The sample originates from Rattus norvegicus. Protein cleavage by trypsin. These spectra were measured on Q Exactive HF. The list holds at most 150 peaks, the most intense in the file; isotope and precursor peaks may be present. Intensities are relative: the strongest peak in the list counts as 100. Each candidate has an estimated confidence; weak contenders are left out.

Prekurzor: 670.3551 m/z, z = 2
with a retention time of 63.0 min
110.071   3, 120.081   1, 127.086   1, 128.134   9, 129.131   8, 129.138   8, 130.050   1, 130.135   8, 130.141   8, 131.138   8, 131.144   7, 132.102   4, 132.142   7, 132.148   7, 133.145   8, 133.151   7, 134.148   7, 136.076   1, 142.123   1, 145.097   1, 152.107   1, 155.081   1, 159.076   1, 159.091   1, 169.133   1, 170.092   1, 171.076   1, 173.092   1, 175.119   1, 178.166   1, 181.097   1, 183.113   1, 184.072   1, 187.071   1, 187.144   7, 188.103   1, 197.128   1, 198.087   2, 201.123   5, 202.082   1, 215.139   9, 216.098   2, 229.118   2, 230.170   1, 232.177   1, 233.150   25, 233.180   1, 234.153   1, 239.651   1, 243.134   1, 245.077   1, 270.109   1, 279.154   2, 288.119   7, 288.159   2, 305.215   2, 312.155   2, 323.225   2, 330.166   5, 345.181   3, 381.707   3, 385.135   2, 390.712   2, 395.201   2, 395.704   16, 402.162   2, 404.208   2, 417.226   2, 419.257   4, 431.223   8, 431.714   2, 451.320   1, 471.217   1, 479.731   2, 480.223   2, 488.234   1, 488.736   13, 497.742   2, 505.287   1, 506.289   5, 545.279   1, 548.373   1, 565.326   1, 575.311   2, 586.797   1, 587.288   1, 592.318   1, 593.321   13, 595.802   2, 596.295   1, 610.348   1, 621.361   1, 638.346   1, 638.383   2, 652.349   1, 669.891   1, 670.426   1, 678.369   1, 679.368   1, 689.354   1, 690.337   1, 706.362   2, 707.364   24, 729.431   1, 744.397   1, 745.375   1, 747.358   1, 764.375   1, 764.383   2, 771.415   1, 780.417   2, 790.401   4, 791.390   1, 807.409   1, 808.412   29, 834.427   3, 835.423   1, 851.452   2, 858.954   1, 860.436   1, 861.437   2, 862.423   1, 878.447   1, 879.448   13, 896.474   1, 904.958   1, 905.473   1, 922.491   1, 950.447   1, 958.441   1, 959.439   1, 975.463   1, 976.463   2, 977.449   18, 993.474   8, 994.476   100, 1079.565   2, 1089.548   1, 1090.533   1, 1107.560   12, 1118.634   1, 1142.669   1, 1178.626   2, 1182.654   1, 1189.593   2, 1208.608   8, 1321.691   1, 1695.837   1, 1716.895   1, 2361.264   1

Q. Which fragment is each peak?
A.
233.150  y2
834.427  y8
419.257  b1
506.289  b2
593.321  b3
707.364  b4
808.412  b5
879.448  b6
994.476  b7
1107.560  b8
1208.608  b9
215.139  y2-H2O
575.311  b3-H2O
689.354  b4-H2O
690.337  b4-NH3
790.401  b5-H2O
791.390  b5-NH3
861.437  b6-H2O
862.423  b6-NH3
976.463  b7-H2O
977.449  b7-NH3
1089.548  b8-H2O
1090.533  b8-NH3
565.326  a3
679.368  a4
780.417  a5
851.452  a6
1079.565  a8
145.097  internal TA-CO
155.081  internal TA-H2O
159.076  internal AD-CO
173.092  internal TA
184.072  internal SN-H2O
187.071  internal AD
188.103  internal NT-CO
198.087  internal NT-H2O
201.123  internal DI-CO
202.082  internal SN
216.098  internal NT
229.118  internal DI
270.109  internal TAD-H2O
288.119  internal TAD
312.155  internal DIT-H2O
330.166  internal DIT
402.162  internal NTAD
305.215  intact tag
128.134  tag reporter
129.131  tag reporter
129.138  tag reporter
130.135  tag reporter
130.141  tag reporter
131.138  tag reporter
131.144  tag reporter
132.142  tag reporter
132.148  tag reporter
133.145  tag reporter
133.151  tag reporter
134.148  tag reporter
234.153  y2 iso1
835.423  y8 iso1

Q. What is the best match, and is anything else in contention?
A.
- (tmtpro)-NSSNTADITI | almost certain

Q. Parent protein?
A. Cell cycle control protein 50A (Tmem30a, Q6AY41), residues 319 to 328.

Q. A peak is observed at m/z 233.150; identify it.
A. The peak at m/z 233.150 comes from y2, that is, the last 2 residues (TI), charge 1+.

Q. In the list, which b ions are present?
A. b1, b2, b3, b4, b5, b6, b7, b8 and b9.

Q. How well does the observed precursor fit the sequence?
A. With a calculated m/z of 670.3549, the error comes to +0.4 ppm.